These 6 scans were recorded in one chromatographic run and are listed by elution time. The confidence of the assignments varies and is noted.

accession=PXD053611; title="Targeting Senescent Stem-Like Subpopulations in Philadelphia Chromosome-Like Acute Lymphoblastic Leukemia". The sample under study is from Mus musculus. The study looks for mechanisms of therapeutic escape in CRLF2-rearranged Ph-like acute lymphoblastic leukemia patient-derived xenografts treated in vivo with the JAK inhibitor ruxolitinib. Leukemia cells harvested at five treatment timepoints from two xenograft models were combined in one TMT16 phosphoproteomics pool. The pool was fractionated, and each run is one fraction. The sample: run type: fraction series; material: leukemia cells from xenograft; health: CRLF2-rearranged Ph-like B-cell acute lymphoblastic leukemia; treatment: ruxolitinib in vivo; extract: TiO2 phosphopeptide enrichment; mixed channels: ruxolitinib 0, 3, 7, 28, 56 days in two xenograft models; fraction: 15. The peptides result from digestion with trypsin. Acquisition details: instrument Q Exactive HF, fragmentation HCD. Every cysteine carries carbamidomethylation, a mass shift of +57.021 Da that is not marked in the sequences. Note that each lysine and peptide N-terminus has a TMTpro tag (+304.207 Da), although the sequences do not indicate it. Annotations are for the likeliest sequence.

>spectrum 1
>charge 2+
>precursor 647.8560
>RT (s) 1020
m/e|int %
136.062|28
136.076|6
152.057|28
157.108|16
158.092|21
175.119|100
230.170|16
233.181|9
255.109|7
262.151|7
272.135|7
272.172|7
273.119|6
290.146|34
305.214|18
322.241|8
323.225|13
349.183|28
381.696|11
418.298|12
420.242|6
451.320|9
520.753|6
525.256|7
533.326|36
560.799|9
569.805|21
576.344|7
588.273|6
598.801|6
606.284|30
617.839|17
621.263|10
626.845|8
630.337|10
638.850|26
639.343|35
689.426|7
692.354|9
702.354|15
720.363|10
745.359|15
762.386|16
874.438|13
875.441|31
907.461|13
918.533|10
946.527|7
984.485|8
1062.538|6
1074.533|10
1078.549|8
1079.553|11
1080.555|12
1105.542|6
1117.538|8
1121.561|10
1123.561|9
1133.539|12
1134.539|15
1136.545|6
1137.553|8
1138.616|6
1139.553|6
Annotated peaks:
175.119: y(1)
533.326: b(2)
639.343: precursor-NH3^2+
606.284: y(5)
349.183: y(3)
638.850: precursor-H2O^2+
158.092: y(1)-NH3
305.214: tag ion
762.386: y(6)
157.108: y(1)-H2O
745.359: y(6)-NH3
418.298: b(1)
381.696: y(6)^2+
918.533: a(5)
560.799: b(7)^2+
946.527: b(5)
262.151: y(2)
689.426: b(3)
588.273: y(5)-H2O
Plausible peptides:
- IDRQESSR - 98%
Intensity explained: 44%
Backbone bonds with an ion: 6 of 7
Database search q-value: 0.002
Neutral mass: 1293.697 Da

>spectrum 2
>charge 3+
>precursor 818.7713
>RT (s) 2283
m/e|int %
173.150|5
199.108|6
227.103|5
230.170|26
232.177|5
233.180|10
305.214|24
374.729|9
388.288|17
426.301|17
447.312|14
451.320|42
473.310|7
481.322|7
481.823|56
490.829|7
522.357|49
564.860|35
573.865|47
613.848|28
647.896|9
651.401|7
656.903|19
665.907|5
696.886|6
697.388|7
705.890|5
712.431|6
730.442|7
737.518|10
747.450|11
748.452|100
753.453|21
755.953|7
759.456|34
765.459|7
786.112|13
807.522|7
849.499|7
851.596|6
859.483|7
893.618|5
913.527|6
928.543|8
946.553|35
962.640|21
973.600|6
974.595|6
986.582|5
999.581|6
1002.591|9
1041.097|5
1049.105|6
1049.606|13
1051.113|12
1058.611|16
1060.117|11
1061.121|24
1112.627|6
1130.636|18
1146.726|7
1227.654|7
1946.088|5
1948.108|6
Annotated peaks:
748.452: y(4)
481.823: b(3)-H3PO4^2+
522.357: y(2)
451.320: y(1)
946.553: y(6)
613.848: b(5)-H3PO4^2+
305.214: tag ion
962.640: b(3)-H3PO4
1130.636: y(8)
447.312: b(2)^2+
786.112: precursor-H3PO4^3+
737.518: b(1)
374.729: y(4)^2+
928.543: y(6)-H2O
651.401: y(3)
1227.654: precursor^2+
730.442: y(4)-H2O
849.499: y(5)
199.108: int(PT)
1112.627: y(8)-H2O
893.618: b(2)
705.890: b(7)-H3PO4^2+
227.103: int(PE)
Plausible peptides:
- KRS(+79.97)PS(+79.97)PSPTPEAK - 60%
- KRS(+79.97)PSPS(+79.97)PTPEAK - 25%
- KRSPS(+79.97)PS(+79.97)PTPEAK - 15%
Same sequence; the site is what is uncertain.
Neutral mass: 2453.292 Da

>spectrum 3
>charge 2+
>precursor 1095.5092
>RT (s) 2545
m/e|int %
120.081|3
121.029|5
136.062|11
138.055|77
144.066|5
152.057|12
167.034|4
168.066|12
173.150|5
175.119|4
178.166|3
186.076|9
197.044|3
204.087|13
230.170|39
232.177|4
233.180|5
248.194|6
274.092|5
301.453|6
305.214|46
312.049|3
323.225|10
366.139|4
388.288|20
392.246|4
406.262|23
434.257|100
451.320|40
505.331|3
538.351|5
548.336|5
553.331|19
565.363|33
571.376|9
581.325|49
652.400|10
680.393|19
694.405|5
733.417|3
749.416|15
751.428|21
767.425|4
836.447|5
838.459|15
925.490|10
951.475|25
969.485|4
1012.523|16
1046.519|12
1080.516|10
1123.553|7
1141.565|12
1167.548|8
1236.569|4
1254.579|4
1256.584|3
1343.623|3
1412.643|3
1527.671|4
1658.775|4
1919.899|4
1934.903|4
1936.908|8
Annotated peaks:
434.257: b(1)
581.325: b(2)
305.214: tag ion
451.320: y(1)
565.363: y(2)
951.475: b(6)-H3PO4
406.262: a(1)
751.428: y(4)
680.393: b(3)
553.331: a(2)
1012.523: y(7)
838.459: y(5)
749.416: b(4)-H2O
1141.565: y(8)
1046.519: precursor-H3PO4^2+
652.400: a(3)
925.490: y(6)
1080.516: b(7)-H3PO4
1167.548: b(8)-H3PO4
1123.553: y(8)-H2O
694.405: y(3)
548.336: y(2)-NH3
836.447: b(5)-H3PO4
1527.671: b(12)-H3PO4
1254.579: b(9)-H3PO4
767.425: b(4)
1658.775: y(13)-H3PO4
1256.584: y(9)
1412.643: y(11)-H3PO4
733.417: y(4)-H2O
120.081: F immonium
Plausible peptides:
- EFVSS(+79.97)DESSSGENK - 55%
- EFVS(+79.97)SDESSSGENK - 40%
Same sequence; the site is what is uncertain.
Neutral mass: 2189.004 Da

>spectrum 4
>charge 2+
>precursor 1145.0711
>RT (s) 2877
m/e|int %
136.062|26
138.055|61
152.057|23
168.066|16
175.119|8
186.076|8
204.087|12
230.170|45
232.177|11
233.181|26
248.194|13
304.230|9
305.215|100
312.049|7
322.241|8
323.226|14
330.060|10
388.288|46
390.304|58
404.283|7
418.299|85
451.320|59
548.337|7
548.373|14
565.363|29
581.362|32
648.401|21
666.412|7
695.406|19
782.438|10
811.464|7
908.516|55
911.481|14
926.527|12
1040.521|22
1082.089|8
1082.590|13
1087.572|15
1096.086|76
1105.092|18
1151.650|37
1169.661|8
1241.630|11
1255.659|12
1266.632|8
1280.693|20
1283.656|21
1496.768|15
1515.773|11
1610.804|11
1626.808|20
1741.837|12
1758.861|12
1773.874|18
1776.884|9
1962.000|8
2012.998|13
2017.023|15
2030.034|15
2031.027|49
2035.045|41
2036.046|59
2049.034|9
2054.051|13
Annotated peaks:
305.215: tag ion
418.299: b(1)
1096.086: precursor-H3PO4^2+
451.320: y(1)
390.304: a(1)
908.516: y(5)-H3PO4
1151.650: y(7)-H3PO4
581.362: b(2)
565.363: y(2)
1040.521: b(6)
1283.656: b(8)
648.401: y(3)-H3PO4
1626.808: b(11)-H3PO4
1280.693: y(8)-H3PO4
695.406: b(3)
1773.874: y(12)-H3PO4
1496.768: y(10)-H3PO4
911.481: b(5)
1255.659: a(8)
1610.804: y(11)-H3PO4
782.438: b(4)
1266.632: b(8)-NH3
811.464: y(4)-H3PO4
548.337: y(2)-NH3
Plausible peptides:
- LYNSEESRPYT(+79.97)NK - 95%
Intensity explained: 51%
Backbone bonds with an ion: 9 of 12
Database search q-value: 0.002
Neutral mass: 2288.128 Da

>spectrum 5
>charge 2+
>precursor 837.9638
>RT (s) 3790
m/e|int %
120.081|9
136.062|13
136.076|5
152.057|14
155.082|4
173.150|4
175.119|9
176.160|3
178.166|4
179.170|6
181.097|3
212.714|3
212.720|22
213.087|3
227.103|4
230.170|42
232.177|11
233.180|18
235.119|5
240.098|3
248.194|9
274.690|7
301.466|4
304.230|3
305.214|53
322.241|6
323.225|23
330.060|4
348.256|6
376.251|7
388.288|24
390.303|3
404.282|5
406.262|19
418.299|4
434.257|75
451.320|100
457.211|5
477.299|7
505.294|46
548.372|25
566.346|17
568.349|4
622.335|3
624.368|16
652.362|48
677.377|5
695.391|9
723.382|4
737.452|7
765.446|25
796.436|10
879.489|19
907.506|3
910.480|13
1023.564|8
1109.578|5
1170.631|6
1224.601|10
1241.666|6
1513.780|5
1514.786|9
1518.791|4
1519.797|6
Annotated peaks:
451.320: y(1)
434.257: b(1)
305.214: tag ion
652.362: b(3)
505.294: b(2)
765.446: b(4)
879.489: b(5)
406.262: a(1)
566.346: y(2)
624.368: a(3)
910.480: y(5)
796.436: y(4)
1224.601: b(8)
695.391: y(3)
120.081: F immonium
1023.564: y(6)
737.452: a(4)
477.299: a(2)
1241.666: y(8)
1170.631: y(7)
1109.578: b(7)
677.377: y(3)-H2O
Plausible peptides:
- EAFLNTEDK - 99%
Intensity explained: 59%
Backbone bonds with an ion: 8 of 8
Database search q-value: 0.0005
Neutral mass: 1673.913 Da

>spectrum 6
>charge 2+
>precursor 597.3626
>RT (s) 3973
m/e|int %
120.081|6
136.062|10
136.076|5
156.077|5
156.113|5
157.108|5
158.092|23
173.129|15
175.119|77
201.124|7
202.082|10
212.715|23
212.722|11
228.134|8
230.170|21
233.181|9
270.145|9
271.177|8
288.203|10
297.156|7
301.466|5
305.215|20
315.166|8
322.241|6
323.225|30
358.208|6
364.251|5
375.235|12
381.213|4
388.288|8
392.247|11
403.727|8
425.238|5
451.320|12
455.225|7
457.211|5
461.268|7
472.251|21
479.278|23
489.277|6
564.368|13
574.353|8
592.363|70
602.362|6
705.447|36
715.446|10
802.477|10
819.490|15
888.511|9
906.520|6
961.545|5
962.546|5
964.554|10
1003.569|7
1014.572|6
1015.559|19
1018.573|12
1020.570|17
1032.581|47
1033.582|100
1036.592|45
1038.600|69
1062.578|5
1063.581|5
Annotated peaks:
175.119: y(1)
592.363: b(3)
705.447: b(4)
479.278: b(2)
158.092: y(1)-NH3
472.251: y(4)-NH3
305.215: tag ion
819.490: b(5)
564.368: a(3)
375.235: y(3)
392.247: b(1)
802.477: y(7)
715.446: y(6)
288.203: y(2)
888.511: b(6)-H2O
315.166: int(INS)
271.177: y(2)-NH3
574.353: b(3)-H2O
461.268: b(2)-H2O
297.156: int(INS-H2O)
602.362: y(5)
489.277: y(4)
358.208: y(3)-NH3
906.520: b(6)
364.251: a(1)
157.108: y(1)-H2O
Plausible peptides:
- SSLINSLR - 99%
Intensity explained: 42%
Backbone bonds with an ion: 7 of 7
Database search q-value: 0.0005
Neutral mass: 1192.711 Da